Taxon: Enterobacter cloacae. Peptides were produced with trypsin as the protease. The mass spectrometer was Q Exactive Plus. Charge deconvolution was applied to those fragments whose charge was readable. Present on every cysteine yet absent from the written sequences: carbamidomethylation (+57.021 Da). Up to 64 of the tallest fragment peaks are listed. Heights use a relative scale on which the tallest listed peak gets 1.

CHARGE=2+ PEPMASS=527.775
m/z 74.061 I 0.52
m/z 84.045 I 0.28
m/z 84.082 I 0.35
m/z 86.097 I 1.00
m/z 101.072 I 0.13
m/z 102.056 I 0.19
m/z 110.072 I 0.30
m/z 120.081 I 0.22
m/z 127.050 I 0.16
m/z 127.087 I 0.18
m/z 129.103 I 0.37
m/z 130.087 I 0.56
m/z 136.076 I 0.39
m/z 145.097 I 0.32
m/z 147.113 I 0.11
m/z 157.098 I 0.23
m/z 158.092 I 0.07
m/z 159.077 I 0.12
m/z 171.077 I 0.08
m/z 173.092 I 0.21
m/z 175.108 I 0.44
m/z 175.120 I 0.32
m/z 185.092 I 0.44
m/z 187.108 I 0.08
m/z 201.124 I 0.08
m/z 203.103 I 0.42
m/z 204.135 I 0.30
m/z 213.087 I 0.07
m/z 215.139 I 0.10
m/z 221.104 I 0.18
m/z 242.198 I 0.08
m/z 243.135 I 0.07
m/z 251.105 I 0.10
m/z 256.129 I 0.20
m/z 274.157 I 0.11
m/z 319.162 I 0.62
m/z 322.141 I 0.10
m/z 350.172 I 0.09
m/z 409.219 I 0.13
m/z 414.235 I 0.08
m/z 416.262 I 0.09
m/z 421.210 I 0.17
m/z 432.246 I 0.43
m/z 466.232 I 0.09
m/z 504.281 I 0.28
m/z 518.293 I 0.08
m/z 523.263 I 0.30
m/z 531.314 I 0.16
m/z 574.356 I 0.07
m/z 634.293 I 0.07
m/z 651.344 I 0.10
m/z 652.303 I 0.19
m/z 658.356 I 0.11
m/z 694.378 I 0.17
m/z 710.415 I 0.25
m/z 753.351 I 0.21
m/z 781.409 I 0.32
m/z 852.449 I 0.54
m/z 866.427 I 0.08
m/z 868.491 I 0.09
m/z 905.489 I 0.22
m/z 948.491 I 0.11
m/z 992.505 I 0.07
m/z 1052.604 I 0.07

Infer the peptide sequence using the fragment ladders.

Precursor at m/z 527.775 and 2+, hence neutral mass 1053.535 Da.

y ladder (C-terminus first), start = water + proton (19.018):
y1 147.113: +128.095 = K
y2 204.135: +57.022 = G
y3 319.162: +115.027 = maybe D
y4 432.246: +113.084 = L/I
y5 531.314: +99.068 = V
y6 694.378: +163.064 = Y
y7 781.409: +87.031 = S
y8 852.449: +71.040 = A
From: last y ion; to: whole peptide (MH+); difference: 202.09 = possibly A + M, or T + T (order not shown)

The steps fix (202.09 Da)ASYVL(115.027 Da)GK, where a mass stands for residues that they leave open. L stands for leucine or isoleucine, which have the same mass.

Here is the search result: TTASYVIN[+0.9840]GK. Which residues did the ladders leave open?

- TT: calculated 202.095, observed 202.09
- N[+0.9840]: calculated 115.027, observed 115.027
Calculated mass 1053.534 Da; observed 1053.535 Da.

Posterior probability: 99%
Interpreted peaks: 74.061 [a1+] | 84.082 [K-NH3 immonium] | 86.097 [L/I immonium] | 129.103 [y1-H2O+] | 130.087 [y1-NH3+] | 136.076 [Y immonium] | 145.097 [TA-CO internal] | 147.113 [y1+] | 159.077 [AS internal] | 173.092 [TA internal] | 175.108 [a2+] | 185.092 [b2-H2O+] | 187.108 [y2-NH3+] | 203.103 [b2+] | 204.135 [y2+] | 251.105 [SY internal] | 256.129 [b3-H2O+] | 319.162 [y3+] | 322.141 [ASY internal] | 350.172 [SYV internal] | 414.235 [y4-H2O+] | 421.210 [ASYV internal] | 432.246 [y4+] | 531.314 [y5+] | 694.378 [y6+] | 781.409 [y7+] | 852.449 [y8+]